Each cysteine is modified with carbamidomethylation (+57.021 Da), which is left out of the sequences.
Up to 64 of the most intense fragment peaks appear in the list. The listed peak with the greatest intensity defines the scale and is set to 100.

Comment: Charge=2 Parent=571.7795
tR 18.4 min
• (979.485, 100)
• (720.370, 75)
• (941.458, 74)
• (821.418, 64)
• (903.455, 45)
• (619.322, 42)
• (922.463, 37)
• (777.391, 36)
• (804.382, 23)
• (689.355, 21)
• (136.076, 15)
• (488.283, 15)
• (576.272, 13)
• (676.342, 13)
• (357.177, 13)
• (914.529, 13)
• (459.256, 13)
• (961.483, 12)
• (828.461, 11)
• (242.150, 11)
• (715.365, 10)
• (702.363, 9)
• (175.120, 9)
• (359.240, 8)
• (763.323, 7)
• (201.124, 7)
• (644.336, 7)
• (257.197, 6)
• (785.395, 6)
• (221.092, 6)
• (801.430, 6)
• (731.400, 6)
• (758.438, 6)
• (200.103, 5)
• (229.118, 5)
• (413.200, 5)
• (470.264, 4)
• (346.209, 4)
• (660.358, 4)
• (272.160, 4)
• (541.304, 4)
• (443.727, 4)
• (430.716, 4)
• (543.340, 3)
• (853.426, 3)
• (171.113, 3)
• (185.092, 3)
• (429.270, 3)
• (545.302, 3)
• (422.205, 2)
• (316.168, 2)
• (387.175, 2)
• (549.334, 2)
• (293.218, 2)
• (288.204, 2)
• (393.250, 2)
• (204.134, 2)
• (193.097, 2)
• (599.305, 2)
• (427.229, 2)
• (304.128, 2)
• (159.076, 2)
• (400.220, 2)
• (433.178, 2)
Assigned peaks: imm(Y) 136.076, GT internal 159.076, y1+ 175.120, a2+ 193.097, b2+ 221.092, y2+ 288.204, b3-H2O+ 304.128, y3+ 359.240, TMEA internal 433.178, y4+ 488.283, y5+ 619.322, y6-H2O+ 702.363, y6+ 720.370, y7-NH3+ 804.382, y7+ 821.418, y8+ 922.463, y9-H2O+ 961.483, y9+ 979.485
What it could be:
1) YGTTTMEALR: firm, 99%
Formula: C48H79N13O17S
Precursor mass error: +0.6 ppm
Bonds covered: 9 of 9
From protein: Uncharacterized protein (CHLRE_11g467535v5, A8JF47)
Observed mass: 1141.544 Da
Order not shown by the fragments: none

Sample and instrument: The sample was obtained from Chlamydomonas reinhardtii. Conditions of this sample: material: cells, membrane-enriched pellet; treatment: UV-B; time: 16 h; medium: High Salt Medium. enzyme=trypsin. Recorded on Q Exactive HF.